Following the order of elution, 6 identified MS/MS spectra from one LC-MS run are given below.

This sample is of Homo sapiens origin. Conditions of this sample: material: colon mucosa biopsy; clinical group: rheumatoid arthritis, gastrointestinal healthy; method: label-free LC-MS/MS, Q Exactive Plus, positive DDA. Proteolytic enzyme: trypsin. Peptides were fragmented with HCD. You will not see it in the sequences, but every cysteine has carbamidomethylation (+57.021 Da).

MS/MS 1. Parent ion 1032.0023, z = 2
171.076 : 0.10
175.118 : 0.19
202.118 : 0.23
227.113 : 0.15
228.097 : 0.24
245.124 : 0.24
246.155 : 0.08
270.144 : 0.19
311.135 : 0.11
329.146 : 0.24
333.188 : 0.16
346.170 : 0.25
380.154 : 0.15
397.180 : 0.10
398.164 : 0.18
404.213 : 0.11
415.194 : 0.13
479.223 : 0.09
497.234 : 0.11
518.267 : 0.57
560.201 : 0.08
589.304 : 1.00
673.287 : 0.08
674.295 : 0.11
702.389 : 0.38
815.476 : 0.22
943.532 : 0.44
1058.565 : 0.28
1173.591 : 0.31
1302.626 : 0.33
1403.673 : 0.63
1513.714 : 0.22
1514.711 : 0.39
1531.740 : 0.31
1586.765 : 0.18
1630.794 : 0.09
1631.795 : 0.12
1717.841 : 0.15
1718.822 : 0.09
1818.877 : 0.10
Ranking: {"SR[Deamidated]TSVQTEDDQLIAGQSAR": "99%"}
PTMs: citrullination on R2 | Monoisotopic mass: 2061.9927 Da | Precursor mass error: -1.3 ppm | Matched intensity: 79% | Observed mass: 2061.990 Da
Annotated peaks:
171.076 : 0.10 n/a
175.118 : 0.19 y1
202.118 : 0.23 n/a
227.113 : 0.15 b2-H2O
228.097 : 0.24 b2-NH3
245.124 : 0.24 b2
246.155 : 0.08 y2
270.144 : 0.19 n/a
311.135 : 0.11 n/a
329.146 : 0.24 b3-NH3
333.188 : 0.16 y3
346.170 : 0.25 b3
380.154 : 0.15 n/a
397.180 : 0.10 n/a
398.164 : 0.18 n/a
404.213 : 0.11 n/a
415.194 : 0.13 b4-H2O
479.223 : 0.09 n/a
497.234 : 0.11 n/a
518.267 : 0.57 y5
560.201 : 0.08 n/a
589.304 : 1.00 y6
673.287 : 0.08 n/a
674.295 : 0.11 n/a
702.389 : 0.38 y7
815.476 : 0.22 y8
943.532 : 0.44 y9
1058.565 : 0.28 y10
1173.591 : 0.31 y11
1302.626 : 0.33 y12
1403.673 : 0.63 y13
1513.714 : 0.22 y14-H2O
1514.711 : 0.39 y14-NH3
1531.740 : 0.31 y14
1586.765 : 0.18 n/a
1630.794 : 0.09 y15
1631.795 : 0.12 y15 isotope
1717.841 : 0.15 y16
1718.822 : 0.09 n/a
1818.877 : 0.10 y17

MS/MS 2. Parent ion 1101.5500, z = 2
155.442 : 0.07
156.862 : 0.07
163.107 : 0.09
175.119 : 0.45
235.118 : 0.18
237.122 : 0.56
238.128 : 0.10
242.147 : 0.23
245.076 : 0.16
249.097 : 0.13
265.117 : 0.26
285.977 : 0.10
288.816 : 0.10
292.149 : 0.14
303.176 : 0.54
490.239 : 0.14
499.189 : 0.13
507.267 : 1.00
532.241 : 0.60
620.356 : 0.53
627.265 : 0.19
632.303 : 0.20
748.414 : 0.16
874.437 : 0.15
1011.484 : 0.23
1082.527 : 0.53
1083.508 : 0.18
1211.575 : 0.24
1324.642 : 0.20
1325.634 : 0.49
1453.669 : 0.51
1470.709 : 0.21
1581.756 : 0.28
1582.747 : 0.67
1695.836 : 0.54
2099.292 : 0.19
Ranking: {"LQQHIQELEAHLEAEEGAR isolated at M+1": "90%"}
PTMs: none | Monoisotopic mass: 2200.0873 Da | Matched intensity: 62% | Observed mass: 2201.085 Da (M+1 peak)
Annotated peaks:
155.442 : 0.07 n/a
156.862 : 0.07 n/a
163.107 : 0.09 n/a
175.119 : 0.45 y1
235.118 : 0.18 n/a
237.122 : 0.56 n/a
238.128 : 0.10 n/a
242.147 : 0.23 b2
245.076 : 0.16 n/a
249.097 : 0.13 n/a
265.117 : 0.26 n/a
285.977 : 0.10 n/a
288.816 : 0.10 n/a
292.149 : 0.14 n/a
303.176 : 0.54 y3
490.239 : 0.14 b4-NH3
499.189 : 0.13 n/a
507.267 : 1.00 b4
532.241 : 0.60 n/a
620.356 : 0.53 b5
627.265 : 0.19 n/a
632.303 : 0.20 y6
748.414 : 0.16 b6
874.437 : 0.15 y8
1011.484 : 0.23 y9
1082.527 : 0.53 y10
1083.508 : 0.18 n/a
1211.575 : 0.24 y11
1324.642 : 0.20 y12
1325.634 : 0.49 y12 isotope
1453.669 : 0.51 y13
1470.709 : 0.21 n/a
1581.756 : 0.28 y14
1582.747 : 0.67 y14 isotope
1695.836 : 0.54 n/a
2099.292 : 0.19 n/a

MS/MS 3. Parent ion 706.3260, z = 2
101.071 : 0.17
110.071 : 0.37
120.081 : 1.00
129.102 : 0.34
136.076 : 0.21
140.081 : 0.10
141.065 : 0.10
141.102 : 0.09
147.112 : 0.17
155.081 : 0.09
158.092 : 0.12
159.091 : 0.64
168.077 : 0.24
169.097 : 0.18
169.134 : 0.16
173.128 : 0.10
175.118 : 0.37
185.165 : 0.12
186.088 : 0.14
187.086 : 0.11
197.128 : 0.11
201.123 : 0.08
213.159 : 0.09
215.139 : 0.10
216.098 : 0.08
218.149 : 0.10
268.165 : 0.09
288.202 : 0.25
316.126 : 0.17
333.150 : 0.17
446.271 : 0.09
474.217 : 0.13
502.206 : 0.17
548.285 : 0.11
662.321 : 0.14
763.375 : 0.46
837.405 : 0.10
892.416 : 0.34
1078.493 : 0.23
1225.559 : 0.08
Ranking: {"QGFWESQMELR isolated at M+1": "90%"}
PTMs: none | Monoisotopic mass: 1409.6398 Da | Matched intensity: 58% | Observed mass: 1410.637 Da (M+1 peak)
Annotated peaks:
101.071 : 0.17 a1
110.071 : 0.37 n/a
120.081 : 1.00 imm(F)
129.102 : 0.34 n/a
136.076 : 0.21 n/a
140.081 : 0.10 n/a
141.065 : 0.10 n/a
141.102 : 0.09 n/a
147.112 : 0.17 n/a
155.081 : 0.09 n/a
158.092 : 0.12 a2
159.091 : 0.64 imm(W)
168.077 : 0.24 b2-H2O
169.097 : 0.18 n/a
169.134 : 0.16 n/a
173.128 : 0.10 n/a
175.118 : 0.37 y1
185.165 : 0.12 n/a
186.088 : 0.14 b2
187.086 : 0.11 n/a
197.128 : 0.11 n/a
201.123 : 0.08 n/a
213.159 : 0.09 n/a
215.139 : 0.10 n/a
216.098 : 0.08 int(SQ)
218.149 : 0.10 n/a
268.165 : 0.09 n/a
288.202 : 0.25 y2
316.126 : 0.17 b3-NH3
333.150 : 0.17 n/a
446.271 : 0.09 n/a
474.217 : 0.13 n/a
502.206 : 0.17 b4-NH3
548.285 : 0.11 y4
662.321 : 0.14 n/a
763.375 : 0.46 y6
837.405 : 0.10 n/a
892.416 : 0.34 y7
1078.493 : 0.23 y8
1225.559 : 0.08 y9

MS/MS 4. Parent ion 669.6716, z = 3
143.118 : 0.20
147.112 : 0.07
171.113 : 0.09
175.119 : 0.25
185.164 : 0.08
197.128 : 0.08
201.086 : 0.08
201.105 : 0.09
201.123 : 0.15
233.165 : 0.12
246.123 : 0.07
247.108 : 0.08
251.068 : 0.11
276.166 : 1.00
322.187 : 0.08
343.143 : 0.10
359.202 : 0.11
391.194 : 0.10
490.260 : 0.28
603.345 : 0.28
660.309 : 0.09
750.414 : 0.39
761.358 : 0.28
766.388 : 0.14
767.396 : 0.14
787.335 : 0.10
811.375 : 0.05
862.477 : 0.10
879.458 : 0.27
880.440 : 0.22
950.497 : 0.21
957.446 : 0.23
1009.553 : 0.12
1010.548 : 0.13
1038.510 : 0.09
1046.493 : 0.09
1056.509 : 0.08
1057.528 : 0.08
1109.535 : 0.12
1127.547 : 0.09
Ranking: {"GLSEGHTFQVAEFIVDTR isolated at M+1": "90%"}
PTMs: none | Monoisotopic mass: 2004.9905 Da | Matched intensity: 60% | Observed mass: 2005.993 Da (M+1 peak)
Annotated peaks:
143.118 : 0.20 a2
147.112 : 0.07 n/a
171.113 : 0.09 b2
175.119 : 0.25 y1
185.164 : 0.08 n/a
197.128 : 0.08 n/a
201.086 : 0.08 int(AE)
201.105 : 0.09 n/a
201.123 : 0.15 int(LS)
233.165 : 0.12 n/a
246.123 : 0.07 n/a
247.108 : 0.08 n/a
251.068 : 0.11 n/a
276.166 : 1.00 y2
322.187 : 0.08 n/a
343.143 : 0.10 n/a
359.202 : 0.11 n/a
391.194 : 0.10 y3
490.260 : 0.28 y4
603.345 : 0.28 y5
660.309 : 0.09 n/a
750.414 : 0.39 y6
761.358 : 0.28 n/a
766.388 : 0.14 n/a
767.396 : 0.14 n/a
787.335 : 0.10 n/a
811.375 : 0.05 b8-H2O
862.477 : 0.10 n/a
879.458 : 0.27 y7
880.440 : 0.22 n/a
950.497 : 0.21 y8
957.446 : 0.23 b9
1009.553 : 0.12 n/a
1010.548 : 0.13 n/a
1038.510 : 0.09 n/a
1046.493 : 0.09 n/a
1056.509 : 0.08 b10
1057.528 : 0.08 n/a
1109.535 : 0.12 b11-H2O
1127.547 : 0.09 b11

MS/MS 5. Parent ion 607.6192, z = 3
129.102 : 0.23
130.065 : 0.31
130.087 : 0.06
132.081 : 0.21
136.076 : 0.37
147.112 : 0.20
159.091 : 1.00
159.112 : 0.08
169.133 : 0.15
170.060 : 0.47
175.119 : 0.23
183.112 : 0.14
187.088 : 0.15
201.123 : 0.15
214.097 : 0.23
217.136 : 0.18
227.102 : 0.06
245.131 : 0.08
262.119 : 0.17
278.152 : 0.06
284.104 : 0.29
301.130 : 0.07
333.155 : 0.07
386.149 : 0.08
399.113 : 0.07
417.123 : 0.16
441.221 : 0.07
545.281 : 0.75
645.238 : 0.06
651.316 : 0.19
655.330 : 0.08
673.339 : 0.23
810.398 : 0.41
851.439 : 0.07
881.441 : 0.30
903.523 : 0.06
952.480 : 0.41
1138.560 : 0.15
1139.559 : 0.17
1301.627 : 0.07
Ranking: {"WNFAYWAAHQPWSR isolated at M+1": "90%"}
PTMs: none | Monoisotopic mass: 1818.8379 Da | Matched intensity: 60% | Observed mass: 1819.836 Da (M+1 peak)
Annotated peaks:
129.102 : 0.23 n/a
130.065 : 0.31 n/a
130.087 : 0.06 n/a
132.081 : 0.21 n/a
136.076 : 0.37 imm(Y)
147.112 : 0.20 n/a
159.091 : 1.00 imm(W)
159.112 : 0.08 n/a
169.133 : 0.15 n/a
170.060 : 0.47 n/a
175.119 : 0.23 y1
183.112 : 0.14 n/a
187.088 : 0.15 n/a
201.123 : 0.15 n/a
214.097 : 0.23 n/a
217.136 : 0.18 n/a
227.102 : 0.06 n/a
245.131 : 0.08 n/a
262.119 : 0.17 int(NF)
278.152 : 0.06 n/a
284.104 : 0.29 b2-NH3
301.130 : 0.07 b2
333.155 : 0.07 int(NFA)
386.149 : 0.08 n/a
399.113 : 0.07 n/a
417.123 : 0.16 n/a
441.221 : 0.07 y7++
545.281 : 0.75 y4
645.238 : 0.06 n/a
651.316 : 0.19 y10++
655.330 : 0.08 y5-H2O
673.339 : 0.23 y5
810.398 : 0.41 y6
851.439 : 0.07 n/a
881.441 : 0.30 y7
903.523 : 0.06 n/a
952.480 : 0.41 y8
1138.560 : 0.15 y9
1139.559 : 0.17 y9 isotope
1301.627 : 0.07 y10

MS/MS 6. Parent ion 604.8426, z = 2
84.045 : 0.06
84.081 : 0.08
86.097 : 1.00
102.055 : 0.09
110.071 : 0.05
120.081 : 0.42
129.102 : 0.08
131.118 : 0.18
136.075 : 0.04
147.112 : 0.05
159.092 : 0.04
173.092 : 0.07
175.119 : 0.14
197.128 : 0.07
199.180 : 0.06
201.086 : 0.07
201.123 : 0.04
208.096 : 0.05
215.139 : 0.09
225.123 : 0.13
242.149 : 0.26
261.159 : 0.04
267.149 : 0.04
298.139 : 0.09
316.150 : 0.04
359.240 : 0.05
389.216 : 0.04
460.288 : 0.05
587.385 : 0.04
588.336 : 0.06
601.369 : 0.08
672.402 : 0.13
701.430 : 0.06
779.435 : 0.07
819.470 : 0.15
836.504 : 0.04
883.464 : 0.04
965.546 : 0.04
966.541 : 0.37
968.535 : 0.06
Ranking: {"IQFFAIEIAR isolated at M+1": "90%"}
PTMs: none | Monoisotopic mass: 1206.6761 Da | Matched intensity: 64% | Observed mass: 1207.671 Da (M+1 peak)
Annotated peaks:
84.045 : 0.06 imm(E-H2O)
84.081 : 0.08 n/a
86.097 : 1.00 imm(L/I)
102.055 : 0.09 imm(E)
110.071 : 0.05 n/a
120.081 : 0.42 imm(F)
129.102 : 0.08 n/a
131.118 : 0.18 n/a
136.075 : 0.04 n/a
147.112 : 0.05 n/a
159.092 : 0.04 n/a
173.092 : 0.07 n/a
175.119 : 0.14 y1
197.128 : 0.07 n/a
199.180 : 0.06 n/a
201.086 : 0.07 n/a
201.123 : 0.04 n/a
208.096 : 0.05 n/a
215.139 : 0.09 n/a
225.123 : 0.13 b2-NH3
242.149 : 0.26 b2
261.159 : 0.04 n/a
267.149 : 0.04 n/a
298.139 : 0.09 n/a
316.150 : 0.04 n/a
359.240 : 0.05 y3
389.216 : 0.04 b3
460.288 : 0.05 n/a
587.385 : 0.04 n/a
588.336 : 0.06 n/a
601.369 : 0.08 y5
672.402 : 0.13 y6
701.430 : 0.06 n/a
779.435 : 0.07 n/a
819.470 : 0.15 y7
836.504 : 0.04 n/a
883.464 : 0.04 n/a
965.546 : 0.04 n/a
966.541 : 0.37 y8
968.535 : 0.06 n/a